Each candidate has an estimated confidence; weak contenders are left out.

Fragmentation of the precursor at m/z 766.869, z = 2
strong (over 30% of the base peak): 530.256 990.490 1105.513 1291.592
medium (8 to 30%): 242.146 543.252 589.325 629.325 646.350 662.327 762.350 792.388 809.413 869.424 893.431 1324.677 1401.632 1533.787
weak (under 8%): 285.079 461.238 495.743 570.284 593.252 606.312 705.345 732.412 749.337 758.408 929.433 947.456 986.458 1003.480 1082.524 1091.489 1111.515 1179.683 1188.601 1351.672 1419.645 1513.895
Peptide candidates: {"LQWDPTYVKGYY": "confident"}
Elemental formula: C75H101N15O20
Monoisotopic mass: 1531.7347 Da
Organism: Homo sapiens
Peaks accounted for: {"y(4)+": 530.256, "y(5)+": 629.325, "y(6)+": 792.388, "y(7)+": 893.431, "y(8)+": 990.490, "y(8)++": 495.743, "y(9)+": 1105.513, "y(10)+": 1291.592, "y(11)+": 1419.645, "b(2)+": 242.146, "b(4)+": 543.252, "b(8)+": 1003.480, "b(10)+": 1188.601, "b(11)+": 1351.672, "y(11)-H2O+": 1401.632, "b(8)-NH3+": 986.458, "internal-PTYV": 461.238, "internal-PTYVK": 589.325, "internal-PTYVKG": 646.350}

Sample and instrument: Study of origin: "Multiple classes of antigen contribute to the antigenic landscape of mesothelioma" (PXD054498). The sample comes from Homo sapiens. Conditions of this sample: material: pleural effusion cells; clinical group: epithelioid malignant pleural mesothelioma; extract: HLA class I peptides (W6/32 immunoprecipitation). Protease digestion: not performed. Data were collected on Bruker Daltonics timsTOF series.